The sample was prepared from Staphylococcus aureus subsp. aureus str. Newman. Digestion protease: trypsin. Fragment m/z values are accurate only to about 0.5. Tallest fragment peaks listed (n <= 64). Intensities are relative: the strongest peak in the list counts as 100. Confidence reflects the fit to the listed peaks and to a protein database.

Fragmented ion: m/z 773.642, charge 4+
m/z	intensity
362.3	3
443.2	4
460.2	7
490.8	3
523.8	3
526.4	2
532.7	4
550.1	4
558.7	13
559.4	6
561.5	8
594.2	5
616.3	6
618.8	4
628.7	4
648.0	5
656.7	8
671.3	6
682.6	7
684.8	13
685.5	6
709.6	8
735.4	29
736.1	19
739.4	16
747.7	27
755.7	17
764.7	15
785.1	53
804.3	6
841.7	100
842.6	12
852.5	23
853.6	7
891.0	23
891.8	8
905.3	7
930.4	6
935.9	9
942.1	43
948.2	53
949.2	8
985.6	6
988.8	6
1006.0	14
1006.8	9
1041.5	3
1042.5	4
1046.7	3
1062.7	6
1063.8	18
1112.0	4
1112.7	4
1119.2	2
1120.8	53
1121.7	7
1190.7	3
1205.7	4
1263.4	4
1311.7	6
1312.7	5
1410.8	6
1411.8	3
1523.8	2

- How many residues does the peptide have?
  Residue count: 27.

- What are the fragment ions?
  - y11++, 684.8
- y12++ +T, 735.4
- y13++ +V, 785.1
- y14++ +I, 841.7
- y14+++, 561.5
- y15++ +V, 891.0
- y17++ +DD, 1006.0
- y18++ +D, 1063.8
- y19++ +N, 1120.8
- y19+++, 747.7
- b7, 739.4
- b8 +I, 852.5
- b12, 1311.7
- b12++, 656.7
- b13 +V, 1410.8
- b14 +I, 1523.8
- y25-H2O+++, 942.1
- y25+++ or y16++, 948.2
- b8 13C, 853.6
- b12 13C, 1312.7
- b13 13C, 1411.8

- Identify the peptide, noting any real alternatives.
  HIESTNGINDDDVIVTHDAVR[Label:13C(6)15N(4)]PFLTHR[Label:13C(6)15N(4)]
How sure: high, 99%

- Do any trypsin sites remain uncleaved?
  Missed sites: 0.

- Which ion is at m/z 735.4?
  The peak at m/z 735.4 is y12++: the last 12 residues (THDAVRPFLTHR), charge 2+.